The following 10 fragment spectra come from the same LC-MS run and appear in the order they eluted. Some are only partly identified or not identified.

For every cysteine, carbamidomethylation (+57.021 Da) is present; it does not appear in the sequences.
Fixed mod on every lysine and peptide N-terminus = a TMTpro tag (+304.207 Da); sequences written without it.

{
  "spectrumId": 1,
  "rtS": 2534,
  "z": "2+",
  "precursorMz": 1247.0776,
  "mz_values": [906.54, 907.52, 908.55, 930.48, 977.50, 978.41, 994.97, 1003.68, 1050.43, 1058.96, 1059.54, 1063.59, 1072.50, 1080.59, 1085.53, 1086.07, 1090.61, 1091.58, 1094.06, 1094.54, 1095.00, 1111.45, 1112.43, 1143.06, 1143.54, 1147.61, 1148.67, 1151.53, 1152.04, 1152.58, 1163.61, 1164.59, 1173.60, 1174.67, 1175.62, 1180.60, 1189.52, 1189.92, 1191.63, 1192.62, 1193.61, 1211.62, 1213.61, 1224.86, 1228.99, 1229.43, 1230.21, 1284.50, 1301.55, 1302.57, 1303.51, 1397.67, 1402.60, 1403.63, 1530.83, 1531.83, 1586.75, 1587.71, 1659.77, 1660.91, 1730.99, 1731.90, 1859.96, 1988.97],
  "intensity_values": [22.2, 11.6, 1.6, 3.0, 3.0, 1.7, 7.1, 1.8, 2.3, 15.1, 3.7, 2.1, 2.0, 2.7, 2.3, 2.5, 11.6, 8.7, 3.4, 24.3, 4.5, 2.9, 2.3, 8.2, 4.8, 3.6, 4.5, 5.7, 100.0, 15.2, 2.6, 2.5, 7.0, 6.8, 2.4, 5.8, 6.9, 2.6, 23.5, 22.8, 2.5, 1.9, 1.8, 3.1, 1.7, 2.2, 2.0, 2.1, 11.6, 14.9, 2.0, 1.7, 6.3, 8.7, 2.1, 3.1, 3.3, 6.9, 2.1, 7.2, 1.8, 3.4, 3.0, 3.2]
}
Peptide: RGESGDALTPN[Deamidated]QEAQEQANGD at M+1
Match probability: 90%
Bonds covered: 13 of 20
Peak assignments:
| m/z | ion |
|---|---|
| 906.54 | b6 |
| 907.52 | b6 iso1 |
| 977.50 | b7 |
| 978.41 | b7 iso1 |
| 1058.96 | b17++ |
| 1090.61 | b8 |
| 1091.58 | b8 iso1 |
| 1094.54 | b18++ |
| 1152.04 | b19++ |
| 1163.61 | a9 |
| 1173.60 | b9-H2O |
| 1191.63 | b9 |
| 1284.50 | y12-NH3 |
| 1301.55 | y12 |
| 1402.60 | y13 |
| 1403.63 | b11 |
| 1531.83 | b12 |
| 1586.75 | y15 |
| 1660.91 | b13 |
| 1731.90 | b14 |
| 1859.96 | b15 |
| 1988.97 | b16 |

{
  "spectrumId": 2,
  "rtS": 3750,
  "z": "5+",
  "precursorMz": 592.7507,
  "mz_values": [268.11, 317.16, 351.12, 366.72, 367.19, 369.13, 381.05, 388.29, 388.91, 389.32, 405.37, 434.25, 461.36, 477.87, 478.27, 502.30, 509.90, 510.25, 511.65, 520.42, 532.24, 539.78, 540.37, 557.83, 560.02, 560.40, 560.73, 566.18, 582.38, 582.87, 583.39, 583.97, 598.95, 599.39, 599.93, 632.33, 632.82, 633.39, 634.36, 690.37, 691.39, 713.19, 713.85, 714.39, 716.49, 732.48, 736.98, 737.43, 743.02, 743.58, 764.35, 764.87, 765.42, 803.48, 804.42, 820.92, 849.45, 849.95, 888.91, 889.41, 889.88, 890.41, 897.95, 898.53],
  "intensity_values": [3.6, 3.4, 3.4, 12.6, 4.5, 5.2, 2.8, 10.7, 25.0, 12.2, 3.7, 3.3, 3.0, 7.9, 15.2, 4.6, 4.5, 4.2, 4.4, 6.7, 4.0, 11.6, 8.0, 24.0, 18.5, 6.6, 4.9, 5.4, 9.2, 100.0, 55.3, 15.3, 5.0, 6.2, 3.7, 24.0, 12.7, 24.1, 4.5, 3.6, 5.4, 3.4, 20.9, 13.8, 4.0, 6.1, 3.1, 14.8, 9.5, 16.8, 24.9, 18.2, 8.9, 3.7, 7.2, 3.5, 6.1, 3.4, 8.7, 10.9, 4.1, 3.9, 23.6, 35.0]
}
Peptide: TNLVKPGLTYANPASTDRK at M+1
Match probability: 99%
Bonds covered: 10 of 18
Peak assignments:
| m/z | ion |
|---|---|
| 502.30 | b2-H2O |
| 520.42 | b2 |
| 539.78 | y7++ |
| 582.87 | b5++ |
| 632.33 | y9++ |
| 633.39 | b3 |
| 634.36 | b3 iso1 |
| 713.85 | y10++ |
| 732.48 | b4 |
| 764.35 | y11++ |
| 820.92 | y12++ |
| 849.45 | y13++ |
| 897.95 | y14++ |

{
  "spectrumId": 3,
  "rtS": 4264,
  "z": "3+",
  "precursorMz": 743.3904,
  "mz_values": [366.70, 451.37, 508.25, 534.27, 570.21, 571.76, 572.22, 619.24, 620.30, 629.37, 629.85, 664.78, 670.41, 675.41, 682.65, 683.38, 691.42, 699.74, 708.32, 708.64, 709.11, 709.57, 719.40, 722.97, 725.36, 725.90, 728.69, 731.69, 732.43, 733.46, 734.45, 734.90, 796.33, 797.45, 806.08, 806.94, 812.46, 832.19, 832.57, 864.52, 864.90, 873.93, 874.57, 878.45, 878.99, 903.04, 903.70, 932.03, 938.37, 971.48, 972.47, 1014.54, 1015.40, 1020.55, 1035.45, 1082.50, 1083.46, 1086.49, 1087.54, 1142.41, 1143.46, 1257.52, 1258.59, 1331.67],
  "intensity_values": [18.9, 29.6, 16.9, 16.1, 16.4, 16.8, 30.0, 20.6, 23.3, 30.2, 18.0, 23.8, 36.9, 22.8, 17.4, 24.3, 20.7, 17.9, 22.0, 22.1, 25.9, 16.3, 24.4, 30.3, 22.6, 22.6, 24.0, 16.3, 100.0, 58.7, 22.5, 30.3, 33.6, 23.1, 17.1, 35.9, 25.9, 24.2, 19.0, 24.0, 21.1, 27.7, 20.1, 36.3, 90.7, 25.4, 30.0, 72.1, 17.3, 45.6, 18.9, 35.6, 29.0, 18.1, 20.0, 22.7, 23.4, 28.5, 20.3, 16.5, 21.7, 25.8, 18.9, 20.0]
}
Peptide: WQIPAAN[Deamidated]GASMGSQHVLR
Match probability: 45%
Alternatives: WQIPAANGASMGSQ[Deamidated]HVLR (5%)
Peak assignments (first sequence):
| m/z | ion |
|---|---|
| 571.76 | y11++ |
| 619.24 | b2 |
| 629.37 | y12++ |
| 664.78 | y13++ |
| 691.42 | y14-H2O++ |
| 732.43 | b3 |
| 733.46 | b3 iso1 |
| 796.33 | y7 |
| 971.48 | b6 |
| 972.47 | b6 iso1 |
| 1014.54 | y9 |
| 1015.40 | y9 iso1 |
| 1086.49 | b7 |
| 1087.54 | b7 iso1 |
| 1142.41 | y11 |
| 1143.46 | b8 |
| 1257.52 | y12 |
| 1258.59 | y12 iso1 |

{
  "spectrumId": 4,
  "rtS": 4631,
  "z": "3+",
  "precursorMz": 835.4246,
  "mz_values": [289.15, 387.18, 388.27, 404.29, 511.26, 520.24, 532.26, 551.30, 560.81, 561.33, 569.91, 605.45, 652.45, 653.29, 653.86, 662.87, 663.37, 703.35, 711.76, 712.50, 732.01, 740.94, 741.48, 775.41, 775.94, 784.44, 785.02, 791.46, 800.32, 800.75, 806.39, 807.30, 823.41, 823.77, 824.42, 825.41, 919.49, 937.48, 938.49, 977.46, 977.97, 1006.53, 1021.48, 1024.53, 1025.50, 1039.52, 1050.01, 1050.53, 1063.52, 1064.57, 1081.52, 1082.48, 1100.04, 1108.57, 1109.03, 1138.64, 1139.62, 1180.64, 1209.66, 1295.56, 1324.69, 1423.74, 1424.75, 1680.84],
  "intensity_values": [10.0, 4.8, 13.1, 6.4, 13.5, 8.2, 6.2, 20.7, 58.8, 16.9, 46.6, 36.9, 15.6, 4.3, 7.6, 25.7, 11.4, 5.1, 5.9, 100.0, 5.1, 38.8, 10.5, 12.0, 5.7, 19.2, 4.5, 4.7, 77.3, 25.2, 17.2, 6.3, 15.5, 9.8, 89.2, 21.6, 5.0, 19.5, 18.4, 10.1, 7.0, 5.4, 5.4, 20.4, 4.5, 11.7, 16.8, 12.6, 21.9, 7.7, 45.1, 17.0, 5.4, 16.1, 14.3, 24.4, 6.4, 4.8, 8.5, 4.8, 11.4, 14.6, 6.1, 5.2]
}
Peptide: VQDGSFTVADVGSLN[Deamidated]GTYVNR
Match probability: 90%
Bonds covered: 14 of 20
Peak assignments:
| m/z | ion |
|---|---|
| 289.15 | y2 |
| 388.27 | y3 |
| 404.29 | b1 |
| 520.24 | b7++ |
| 551.30 | y4 |
| 569.91 | b8++ |
| 605.45 | b9++ |
| 652.45 | y5 |
| 653.29 | y5 iso1 |
| 653.86 | b10-H2O++ |
| 662.87 | b10++ |
| 703.35 | b11-H2O++ |
| 712.50 | b11++ |
| 732.01 | b12-H2O++ |
| 740.94 | b12++ |
| 791.46 | b5 |
| 806.39 | y7-H2O |
| 807.30 | y7-H2O iso1 |
| 824.42 | y7 |
| 825.41 | y7 iso1 |
| 919.49 | y8-H2O |
| 937.48 | y8 |
| 977.46 | b17++ |
| 1006.53 | y9-H2O |
| 1021.48 | b7-H2O |
| 1024.53 | y9 |
| 1025.50 | y9 iso1 |
| 1039.52 | b7 |
| 1050.01 | b18-H2O++ |
| 1063.52 | y10-H2O |
| 1064.57 | y10-H2O iso1 |
| 1081.52 | y10 |
| 1082.48 | y10 iso1 |
| 1108.57 | b19++ |
| 1138.64 | b8 |
| 1139.62 | b8 iso1 |
| 1180.64 | y11 |
| 1209.66 | b9 |
| 1295.56 | y12 |
| 1324.69 | b10 |
| 1423.74 | b11 |
| 1424.75 | b11 iso1 |
| 1680.84 | b14 |

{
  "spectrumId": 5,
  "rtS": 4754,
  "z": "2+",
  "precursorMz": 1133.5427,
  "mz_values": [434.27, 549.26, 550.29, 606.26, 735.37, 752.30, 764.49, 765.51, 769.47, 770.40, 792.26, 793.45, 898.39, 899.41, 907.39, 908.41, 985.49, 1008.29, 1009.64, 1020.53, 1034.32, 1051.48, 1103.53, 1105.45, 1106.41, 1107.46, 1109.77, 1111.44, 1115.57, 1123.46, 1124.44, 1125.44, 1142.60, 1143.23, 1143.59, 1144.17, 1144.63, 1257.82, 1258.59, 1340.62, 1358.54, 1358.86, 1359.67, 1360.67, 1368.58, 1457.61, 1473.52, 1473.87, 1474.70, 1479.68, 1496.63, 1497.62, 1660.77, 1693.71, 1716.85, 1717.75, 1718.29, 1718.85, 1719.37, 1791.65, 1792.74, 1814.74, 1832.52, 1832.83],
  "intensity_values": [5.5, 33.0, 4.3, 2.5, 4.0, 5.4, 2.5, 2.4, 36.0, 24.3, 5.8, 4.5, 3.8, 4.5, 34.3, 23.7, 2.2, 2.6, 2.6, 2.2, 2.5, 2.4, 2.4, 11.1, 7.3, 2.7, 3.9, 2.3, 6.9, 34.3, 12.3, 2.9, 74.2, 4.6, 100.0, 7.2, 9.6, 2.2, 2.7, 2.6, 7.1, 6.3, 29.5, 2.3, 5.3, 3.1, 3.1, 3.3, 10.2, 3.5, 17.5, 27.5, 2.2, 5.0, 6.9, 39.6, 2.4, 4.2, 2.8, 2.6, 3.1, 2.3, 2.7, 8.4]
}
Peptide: EDGWDTDPFEPVVQGNR at M+1
Match probability: 95%
Bonds covered: 8 of 16
Peak assignments:
| m/z | ion |
|---|---|
| 434.27 | b1 |
| 549.26 | b2 |
| 550.29 | b2 iso1 |
| 606.26 | b3 |
| 752.30 | y7-NH3 |
| 764.49 | a4 |
| 769.47 | y7 |
| 792.26 | b4 |
| 898.39 | y8 |
| 907.39 | b5 |
| 908.41 | b5 iso1 |
| 1105.45 | b7-H2O |
| 1123.46 | b7 |
| 1124.44 | b7 iso1 |
| 1142.60 | y10 |
| 1340.62 | y12-H2O |
| 1496.63 | b10 |
| 1716.85 | y15 |
| 1814.74 | y16-NH3 |

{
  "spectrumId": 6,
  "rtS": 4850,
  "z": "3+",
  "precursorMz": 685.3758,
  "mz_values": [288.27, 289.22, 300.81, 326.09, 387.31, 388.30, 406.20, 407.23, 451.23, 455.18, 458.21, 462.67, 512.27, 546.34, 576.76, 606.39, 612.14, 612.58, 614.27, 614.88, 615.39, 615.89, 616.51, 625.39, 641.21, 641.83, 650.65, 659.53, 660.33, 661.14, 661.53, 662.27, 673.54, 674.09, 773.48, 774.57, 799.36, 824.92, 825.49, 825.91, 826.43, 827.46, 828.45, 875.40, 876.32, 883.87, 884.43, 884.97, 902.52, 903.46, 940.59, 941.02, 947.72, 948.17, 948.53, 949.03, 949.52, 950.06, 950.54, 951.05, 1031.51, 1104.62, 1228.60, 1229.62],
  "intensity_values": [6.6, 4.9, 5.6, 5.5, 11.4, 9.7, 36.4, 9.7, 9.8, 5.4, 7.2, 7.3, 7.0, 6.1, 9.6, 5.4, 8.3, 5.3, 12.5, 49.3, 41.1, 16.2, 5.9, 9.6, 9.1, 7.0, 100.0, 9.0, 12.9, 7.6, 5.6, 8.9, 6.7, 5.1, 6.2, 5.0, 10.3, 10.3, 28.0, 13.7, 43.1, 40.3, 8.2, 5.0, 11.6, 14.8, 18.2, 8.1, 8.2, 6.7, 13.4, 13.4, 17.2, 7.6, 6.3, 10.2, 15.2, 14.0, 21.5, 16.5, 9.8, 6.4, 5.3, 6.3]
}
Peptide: TPPPEPVEELDSAVLR at M+1
Match probability: 99%
Bonds covered: 9 of 15
Peak assignments:
| m/z | ion |
|---|---|
| 288.27 | y2 |
| 387.31 | y3 |
| 406.20 | b1 |
| 407.23 | b1 iso1 |
| 458.21 | y4 |
| 576.76 | b8++ |
| 614.27 | y11++ |
| 641.21 | b9++ |
| 660.33 | y6 |
| 773.48 | y7 |
| 824.92 | y15++ or b13-H2O++ |
| 826.43 | b5 |
| 883.87 | b14++ |
| 902.52 | y8 |
| 1031.51 | y9 |

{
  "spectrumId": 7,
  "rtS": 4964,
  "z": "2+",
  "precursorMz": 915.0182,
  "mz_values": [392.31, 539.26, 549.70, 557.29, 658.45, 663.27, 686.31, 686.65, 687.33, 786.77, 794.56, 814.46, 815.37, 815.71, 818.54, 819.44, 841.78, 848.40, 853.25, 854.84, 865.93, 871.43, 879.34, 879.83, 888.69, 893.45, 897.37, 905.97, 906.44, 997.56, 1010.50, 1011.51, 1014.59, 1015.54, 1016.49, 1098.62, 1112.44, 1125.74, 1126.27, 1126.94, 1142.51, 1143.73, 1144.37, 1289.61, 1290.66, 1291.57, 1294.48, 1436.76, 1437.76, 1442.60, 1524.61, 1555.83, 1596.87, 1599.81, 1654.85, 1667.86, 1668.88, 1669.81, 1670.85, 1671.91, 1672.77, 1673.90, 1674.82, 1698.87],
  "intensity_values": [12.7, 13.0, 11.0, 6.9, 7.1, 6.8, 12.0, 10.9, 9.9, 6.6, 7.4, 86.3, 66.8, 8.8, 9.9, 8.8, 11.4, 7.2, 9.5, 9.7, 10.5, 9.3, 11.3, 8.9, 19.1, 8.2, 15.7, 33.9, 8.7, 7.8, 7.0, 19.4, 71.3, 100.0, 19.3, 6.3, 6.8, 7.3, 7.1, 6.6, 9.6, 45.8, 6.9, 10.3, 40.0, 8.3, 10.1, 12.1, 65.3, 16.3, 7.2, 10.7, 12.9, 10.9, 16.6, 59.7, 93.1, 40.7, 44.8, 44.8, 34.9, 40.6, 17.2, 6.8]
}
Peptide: SFFQ[Deamidated]PVSSSAVLVR
Match probability: 75%
Peak assignments:
| m/z | ion |
|---|---|
| 392.31 | b1 |
| 539.26 | b2 |
| 557.29 | y5 |
| 658.45 | a3 |
| 686.31 | b3 |
| 818.54 | y8 |
| 905.97 | prec-H2O++ |
| 997.56 | y10-NH3 |
| 1011.51 | b6 |
| 1014.59 | y10 |
| 1098.62 | b7 |
| 1143.73 | y11 |
| 1290.66 | y12 |
| 1291.57 | y12 iso1 |
| 1437.76 | y13 |
| 1442.60 | b11 |
| 1555.83 | b12 |
| 1654.85 | b13 |

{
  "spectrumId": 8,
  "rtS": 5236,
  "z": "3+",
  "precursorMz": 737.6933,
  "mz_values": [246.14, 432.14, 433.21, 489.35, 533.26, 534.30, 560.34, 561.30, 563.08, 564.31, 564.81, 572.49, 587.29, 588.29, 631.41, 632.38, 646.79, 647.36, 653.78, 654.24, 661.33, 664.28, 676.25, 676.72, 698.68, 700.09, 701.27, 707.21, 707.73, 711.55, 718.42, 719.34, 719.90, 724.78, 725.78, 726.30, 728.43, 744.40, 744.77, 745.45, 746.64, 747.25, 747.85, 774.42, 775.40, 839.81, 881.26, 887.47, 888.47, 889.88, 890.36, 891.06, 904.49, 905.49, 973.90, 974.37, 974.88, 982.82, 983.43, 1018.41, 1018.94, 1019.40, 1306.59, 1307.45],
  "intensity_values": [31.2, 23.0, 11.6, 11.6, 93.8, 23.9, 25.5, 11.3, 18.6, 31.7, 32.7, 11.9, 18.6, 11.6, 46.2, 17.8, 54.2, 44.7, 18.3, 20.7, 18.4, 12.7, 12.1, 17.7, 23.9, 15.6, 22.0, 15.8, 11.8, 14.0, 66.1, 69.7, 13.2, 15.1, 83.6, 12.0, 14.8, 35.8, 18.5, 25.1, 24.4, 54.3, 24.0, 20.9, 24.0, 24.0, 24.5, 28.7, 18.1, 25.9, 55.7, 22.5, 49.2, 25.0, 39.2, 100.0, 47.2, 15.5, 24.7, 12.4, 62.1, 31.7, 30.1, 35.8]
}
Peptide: ALAALCGDDDWGQTWAR at M+1
Match probability: 99%
Bonds covered: 11 of 16
Peak assignments:
| m/z | ion |
|---|---|
| 246.14 | y2 |
| 432.14 | y3 |
| 489.35 | b2 |
| 533.26 | y4 |
| 534.30 | y4 iso1 |
| 560.34 | b3 |
| 561.30 | b3 iso1 |
| 587.29 | b9-H2O++ |
| 631.41 | b4 |
| 632.38 | b4 iso1 |
| 653.78 | y11++ or b10++ |
| 661.33 | y5 |
| 701.27 | y6-NH3 |
| 718.42 | y6 |
| 724.78 | y12-H2O++ |
| 744.40 | b5 |
| 747.25 | b11++ |
| 775.40 | b12++ |
| 887.47 | y7-NH3 or b6-NH3 |
| 890.36 | b14++ |
| 904.49 | b6 or y7 |
| 973.90 | b15-H2O++ |
| 983.43 | b15++ |
| 1018.94 | b16++ |
| 1019.40 | y8 |
| 1306.59 | b10 or y11 |

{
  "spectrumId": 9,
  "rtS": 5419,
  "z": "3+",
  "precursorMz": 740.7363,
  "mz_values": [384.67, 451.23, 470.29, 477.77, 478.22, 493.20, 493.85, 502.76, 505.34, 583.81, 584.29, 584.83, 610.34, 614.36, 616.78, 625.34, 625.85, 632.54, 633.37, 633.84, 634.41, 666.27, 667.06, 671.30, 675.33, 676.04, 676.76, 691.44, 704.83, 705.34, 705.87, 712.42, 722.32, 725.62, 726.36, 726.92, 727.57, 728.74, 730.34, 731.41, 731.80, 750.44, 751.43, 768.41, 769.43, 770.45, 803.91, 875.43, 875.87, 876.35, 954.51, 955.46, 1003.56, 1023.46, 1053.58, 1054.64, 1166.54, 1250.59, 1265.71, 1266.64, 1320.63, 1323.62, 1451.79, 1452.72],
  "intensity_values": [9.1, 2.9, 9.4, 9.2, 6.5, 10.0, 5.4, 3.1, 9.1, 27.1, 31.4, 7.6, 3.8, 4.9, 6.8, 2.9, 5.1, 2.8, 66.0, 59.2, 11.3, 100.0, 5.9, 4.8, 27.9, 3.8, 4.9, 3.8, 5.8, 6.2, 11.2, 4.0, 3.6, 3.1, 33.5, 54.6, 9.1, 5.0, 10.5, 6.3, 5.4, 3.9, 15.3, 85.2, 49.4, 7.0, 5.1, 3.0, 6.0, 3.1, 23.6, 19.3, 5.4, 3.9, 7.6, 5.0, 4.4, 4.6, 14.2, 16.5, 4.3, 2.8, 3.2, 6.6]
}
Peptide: TVPGASWYVWPGGSPVVR at M+1
Match probability: 99%
Bonds covered: 9 of 17
Peak assignments:
| m/z | ion |
|---|---|
| 384.67 | y8++ |
| 470.29 | y4 |
| 477.77 | y9++ |
| 505.34 | b2 |
| 583.81 | b8++ |
| 614.36 | y6 |
| 633.37 | b9++ |
| 671.30 | y7 |
| 712.42 | b5-H2O |
| 726.36 | b10++ |
| 730.34 | b5 |
| 731.41 | b5 iso1 |
| 750.44 | y8-H2O |
| 751.43 | y8-NH3 |
| 768.41 | y8 |
| 769.43 | y8 iso1 |
| 875.43 | b14++ |
| 954.51 | y9 |
| 1003.56 | b7 |
| 1053.58 | y10 |
| 1054.64 | y10 iso1 |
| 1166.54 | b8 |
| 1265.71 | b9 |
| 1451.79 | b10 |

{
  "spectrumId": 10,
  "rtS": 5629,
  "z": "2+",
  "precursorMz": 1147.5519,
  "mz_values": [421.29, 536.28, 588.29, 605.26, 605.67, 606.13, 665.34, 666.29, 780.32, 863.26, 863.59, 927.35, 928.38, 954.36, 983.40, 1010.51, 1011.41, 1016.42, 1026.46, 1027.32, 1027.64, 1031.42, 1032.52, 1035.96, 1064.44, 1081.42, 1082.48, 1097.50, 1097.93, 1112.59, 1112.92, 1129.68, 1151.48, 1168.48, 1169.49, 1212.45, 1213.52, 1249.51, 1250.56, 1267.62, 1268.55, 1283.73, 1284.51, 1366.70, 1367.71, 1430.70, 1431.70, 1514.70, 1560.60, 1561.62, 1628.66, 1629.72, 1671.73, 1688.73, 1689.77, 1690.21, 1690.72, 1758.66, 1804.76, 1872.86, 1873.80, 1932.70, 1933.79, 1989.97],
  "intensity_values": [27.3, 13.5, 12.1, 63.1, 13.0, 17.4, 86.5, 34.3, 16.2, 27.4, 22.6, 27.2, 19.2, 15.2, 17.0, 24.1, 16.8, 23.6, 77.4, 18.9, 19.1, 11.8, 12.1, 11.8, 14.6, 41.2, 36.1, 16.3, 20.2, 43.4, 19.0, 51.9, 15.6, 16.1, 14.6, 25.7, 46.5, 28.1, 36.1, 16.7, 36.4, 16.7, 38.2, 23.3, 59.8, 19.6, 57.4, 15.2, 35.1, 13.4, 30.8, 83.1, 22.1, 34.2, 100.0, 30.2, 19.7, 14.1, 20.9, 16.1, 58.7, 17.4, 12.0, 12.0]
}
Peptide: GGADEEFASVVFDEDFVR at M+1
Match probability: 99%
Bonds covered: 11 of 17
Peak assignments:
| m/z | ion |
|---|---|
| 421.29 | y3 |
| 536.28 | y4 |
| 605.26 | b4 |
| 665.34 | y5 |
| 666.29 | y5 iso1 |
| 780.32 | y6 |
| 863.26 | b6 |
| 927.35 | y7 |
| 928.38 | y7 iso1 |
| 1010.51 | b7 |
| 1011.41 | b7 iso1 |
| 1026.46 | y8 |
| 1027.32 | y8 iso1 |
| 1064.44 | b8-NH3 |
| 1081.42 | b8 |
| 1168.48 | b9 |
| 1169.49 | b9 iso1 |
| 1212.45 | y10 |
| 1249.51 | b10-H2O |
| 1267.62 | b10 |
| 1283.73 | y11 |
| 1366.70 | b11 |
| 1430.70 | y12 |
| 1628.66 | b13 |
| 1671.73 | y14-NH3 |
| 1688.73 | y14 |
| 1872.86 | b15 |

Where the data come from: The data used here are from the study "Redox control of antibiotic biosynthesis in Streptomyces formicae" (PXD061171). Derived from Streptomyces formicae. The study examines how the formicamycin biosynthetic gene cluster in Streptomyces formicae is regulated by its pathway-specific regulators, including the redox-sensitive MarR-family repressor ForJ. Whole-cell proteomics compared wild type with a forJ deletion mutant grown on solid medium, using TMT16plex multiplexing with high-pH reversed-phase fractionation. The sample: material: whole-cell biomass; medium: SFM agar; time: 5 days growth. Digestion protease: trypsin. Setup: Orbitrap Eclipse, CID. Fragment tolerance: 0.5 m/z.